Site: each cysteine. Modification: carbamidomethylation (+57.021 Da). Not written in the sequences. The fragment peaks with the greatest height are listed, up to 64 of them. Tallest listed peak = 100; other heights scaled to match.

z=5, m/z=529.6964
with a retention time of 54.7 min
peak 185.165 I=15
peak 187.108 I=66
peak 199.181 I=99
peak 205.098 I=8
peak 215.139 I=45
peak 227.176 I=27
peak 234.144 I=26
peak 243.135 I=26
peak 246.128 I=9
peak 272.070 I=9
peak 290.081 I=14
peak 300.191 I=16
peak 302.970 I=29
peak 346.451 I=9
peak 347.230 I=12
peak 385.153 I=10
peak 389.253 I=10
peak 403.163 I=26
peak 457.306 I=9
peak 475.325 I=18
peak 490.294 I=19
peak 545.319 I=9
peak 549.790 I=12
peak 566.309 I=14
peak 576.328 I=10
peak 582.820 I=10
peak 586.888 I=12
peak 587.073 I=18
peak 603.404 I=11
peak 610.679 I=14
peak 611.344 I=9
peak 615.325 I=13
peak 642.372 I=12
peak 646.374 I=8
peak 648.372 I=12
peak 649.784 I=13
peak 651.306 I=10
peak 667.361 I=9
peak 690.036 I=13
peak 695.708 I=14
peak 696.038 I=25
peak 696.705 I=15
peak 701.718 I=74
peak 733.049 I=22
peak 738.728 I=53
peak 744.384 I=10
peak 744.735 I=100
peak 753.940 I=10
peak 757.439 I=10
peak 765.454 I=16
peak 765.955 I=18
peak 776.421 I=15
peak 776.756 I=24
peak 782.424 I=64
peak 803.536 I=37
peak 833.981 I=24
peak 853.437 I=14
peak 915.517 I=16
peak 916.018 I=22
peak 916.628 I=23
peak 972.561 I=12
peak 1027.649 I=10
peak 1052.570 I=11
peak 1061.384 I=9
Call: SVILECLYHQNDKQISIKKLSK (prob. 0.99)
Calculated mass: 2643.4418 Da; Explained intensity: 62%; Bonds covered: 14 of 21; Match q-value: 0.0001; Protein: Histone acetyltransferase KAT6A (KAT6A, Q92794); Protein positions: 697-718; Species: Homo sapiens
Interpreted peaks:
b2 187.11
int. IL-CO 199.18
int. LE-CO 215.14
int. IL 227.18
y2 234.14
int. LE 243.14
int. EC-H2O 272.07
int. EC 290.08
b3 300.19
y3 347.23
int. LEC-H2O 385.15
int. LEC 403.16
y4-H2O 457.31
y4 475.33
y10²⁺ 586.89
y15³⁺ 610.68
y16³⁺ 648.37
y17³⁺ 701.72
y18³⁺ 744.74
y13²⁺ 765.45
y13²⁺ M+1 765.96
y19³⁺ 782.42
y7 803.54
y14²⁺ 833.98
y15²⁺ 915.52
y15²⁺ M+1 916.02
y8 916.63
y9-NH3 1027.65

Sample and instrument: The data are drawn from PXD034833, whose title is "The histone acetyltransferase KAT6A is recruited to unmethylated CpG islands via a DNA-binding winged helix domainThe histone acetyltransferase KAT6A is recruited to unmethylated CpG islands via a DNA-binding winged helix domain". In terms of species, the sample is from Homo sapiens. Digested with trypsin. The peptide ions were fragmented by HCD; the mass spectrometer was Q Exactive HF.